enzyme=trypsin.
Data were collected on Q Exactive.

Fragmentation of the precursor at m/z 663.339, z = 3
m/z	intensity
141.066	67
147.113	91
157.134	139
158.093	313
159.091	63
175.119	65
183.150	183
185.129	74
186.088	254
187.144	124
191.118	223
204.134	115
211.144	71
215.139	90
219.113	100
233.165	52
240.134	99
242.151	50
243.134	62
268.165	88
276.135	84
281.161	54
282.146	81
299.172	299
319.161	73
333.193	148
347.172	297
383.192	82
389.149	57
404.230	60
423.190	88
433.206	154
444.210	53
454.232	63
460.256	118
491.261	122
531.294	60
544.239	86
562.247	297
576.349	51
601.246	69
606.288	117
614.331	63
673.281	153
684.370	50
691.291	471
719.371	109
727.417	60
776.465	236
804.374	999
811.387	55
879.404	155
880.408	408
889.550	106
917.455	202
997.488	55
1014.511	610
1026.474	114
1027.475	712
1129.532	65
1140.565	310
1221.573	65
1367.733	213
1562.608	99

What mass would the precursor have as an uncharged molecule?
Subtract 1.00728 from the m/z and multiply the result by 3: 1986.995 Da.

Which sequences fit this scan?
* AFQLATINDPILEENDGK, 99%

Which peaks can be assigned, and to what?
y1+	147.11
y2+	204.13
y3+	319.16
y4+	433.21
y5+	562.25
y6+	691.29
y7+	804.37
y8+	917.46
y9+	1014.51
y10+	1129.53
b2+	219.11
b3+	347.17
b4+	460.26
b5+	531.29
y5-H2O+	544.24
y6-H2O+	673.28
y9-NH3+	997.49
b6-H2O+	614.33
b7-H2O+	727.42
a2+	191.12
int PI-CO	183.15
int TI-CO	187.14
int PI	211.14
int TI	215.14
int QL	242.15
int LE	243.13
int FQ	276.14
int TIND	444.21
Probably co-isolated: AIPGLDALSIGPNLYDVHTPDEHLSISSVKR [z=5] - y1+ 175.12, b2+ 185.13, y5+ 576.35, y7+ 776.47, y8+ 889.55, y12+ 1367.73